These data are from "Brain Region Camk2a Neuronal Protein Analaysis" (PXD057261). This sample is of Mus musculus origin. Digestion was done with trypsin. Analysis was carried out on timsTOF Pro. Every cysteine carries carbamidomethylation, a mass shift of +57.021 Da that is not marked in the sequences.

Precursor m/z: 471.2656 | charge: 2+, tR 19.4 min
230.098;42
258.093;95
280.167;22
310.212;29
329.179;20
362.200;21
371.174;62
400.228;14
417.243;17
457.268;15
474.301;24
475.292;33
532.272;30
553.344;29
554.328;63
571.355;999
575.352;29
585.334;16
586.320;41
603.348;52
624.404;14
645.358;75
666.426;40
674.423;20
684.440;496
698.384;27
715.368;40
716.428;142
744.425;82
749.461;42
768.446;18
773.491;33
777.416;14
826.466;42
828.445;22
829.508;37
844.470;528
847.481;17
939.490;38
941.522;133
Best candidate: PCLPVLSR 99%
PTMs: only the fixed ones
Elemental formula: C41H72N12O11S
Mass error: +0.2 ppm
Intensity explained: 74%
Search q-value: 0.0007
Source protein: Importin subunit alpha-7 (Kpna6, O35345)
Species: Mus musculus
Observed mass: 940.517 Da
Specificity: one end was not made by the enzyme
Stretches of unproven order: V5-R8
Explained peaks: y4+ (474.301), y5+ (571.355), y6+ (684.440), y7+ (844.470), b2+ (258.093), b3+ (371.174), y5-H2O+ (553.344), y5-NH3+ (554.328), y6-H2O+ (666.426), y7-H2O+ (826.466), a2+ (230.098), precursor+ (941.522), int. LPV (310.212)